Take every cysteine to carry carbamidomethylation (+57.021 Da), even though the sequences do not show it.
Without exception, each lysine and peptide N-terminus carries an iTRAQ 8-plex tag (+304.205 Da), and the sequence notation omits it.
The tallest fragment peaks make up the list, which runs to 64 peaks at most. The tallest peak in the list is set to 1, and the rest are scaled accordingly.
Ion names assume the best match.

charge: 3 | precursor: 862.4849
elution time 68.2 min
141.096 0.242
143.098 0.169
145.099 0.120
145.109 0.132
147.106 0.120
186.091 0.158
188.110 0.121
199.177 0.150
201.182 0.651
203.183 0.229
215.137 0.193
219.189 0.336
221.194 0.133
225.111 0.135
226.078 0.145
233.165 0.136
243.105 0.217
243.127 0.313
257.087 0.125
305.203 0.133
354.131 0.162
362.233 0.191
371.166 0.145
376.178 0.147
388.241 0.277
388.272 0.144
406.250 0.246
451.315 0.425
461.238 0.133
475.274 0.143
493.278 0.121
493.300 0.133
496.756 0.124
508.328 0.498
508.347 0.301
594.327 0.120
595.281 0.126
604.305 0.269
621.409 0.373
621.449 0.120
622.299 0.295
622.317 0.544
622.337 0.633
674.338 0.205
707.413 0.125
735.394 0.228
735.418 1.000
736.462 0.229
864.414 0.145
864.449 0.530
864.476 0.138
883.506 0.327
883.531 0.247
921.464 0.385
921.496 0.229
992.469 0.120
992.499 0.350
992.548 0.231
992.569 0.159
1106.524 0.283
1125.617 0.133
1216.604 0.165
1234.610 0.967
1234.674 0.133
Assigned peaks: 451.315 y1, 508.347 y2, 736.462 y4, 883.531 y5, 493.300 b2, 622.337 b3, 735.418 b4, 864.449 b5, 921.496 b6, 992.548 b7, 1234.610 b9, 475.274 b2-H2O, 1216.604 b9-H2O
Sequences that fit:
1) TSEIEGANQLLELFDLGK - 99%
Modified residues: only the fixed ones
Formula: C101[13C]14H189N27[15N]2O37
Monoisotopic mass: 2584.4210 Da
Error: +4.6 ppm
Taxon: Rattus norvegicus

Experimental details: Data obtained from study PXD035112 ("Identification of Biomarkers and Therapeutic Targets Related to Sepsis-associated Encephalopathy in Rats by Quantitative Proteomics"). The biological material was derived from Rattus norvegicus. Sample details: strain: Sprague-Dawley; material: whole brain tissue; time: 24 h after surgery; mixed groups: cecal ligation and puncture sepsis and sham surgery. The proteins underwent trypsin digestion. Measured on TripleTOF 5600.